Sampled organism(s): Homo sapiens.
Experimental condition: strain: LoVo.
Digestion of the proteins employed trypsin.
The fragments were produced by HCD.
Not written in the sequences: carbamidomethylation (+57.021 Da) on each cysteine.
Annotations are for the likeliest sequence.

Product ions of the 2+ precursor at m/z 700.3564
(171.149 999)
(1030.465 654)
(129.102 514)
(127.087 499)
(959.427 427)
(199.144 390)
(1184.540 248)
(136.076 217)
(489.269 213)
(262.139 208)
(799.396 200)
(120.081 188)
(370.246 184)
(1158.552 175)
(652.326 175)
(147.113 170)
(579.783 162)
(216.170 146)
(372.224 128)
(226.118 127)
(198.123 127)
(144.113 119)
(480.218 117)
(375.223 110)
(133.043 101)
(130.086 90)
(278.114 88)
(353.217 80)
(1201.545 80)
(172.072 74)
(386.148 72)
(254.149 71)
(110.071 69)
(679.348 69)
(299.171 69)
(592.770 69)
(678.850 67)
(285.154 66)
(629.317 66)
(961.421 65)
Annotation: 147.113 is y1 +K, 262.139 is y2 +D, 375.223 is y3 +L, 489.269 is y4 +N, 652.326 is y5 +Y, 799.396 is y6 +F, 959.427 is y7 +C, 480.218 is y7^2, 1030.465 is y8 +A, 1158.552 is y9 +K, 579.783 is y9^2, 629.317 is y10^2 +V, 370.246 is b3 +[Carbamyl]-VVK, 129.102 is y1-18, 130.086 is y1-17, 353.217 is b3-17, 278.114 is YN internal, 120.081 is immonium F, 133.043 is immonium C(cam), 136.076 is immonium Y
Candidate: [Carbamyl]-VVKACFYNLDK
Posterior probability: 0.99
Other candidates: -
Matched intensity: 54% | Bond coverage: 10 of 10 | Protein: Splicing factor 45 (RBM17, Q96I25) | Residues: 381-391 | Neutral mass: 1398.698 Da | Residues whose order the peaks leave open: none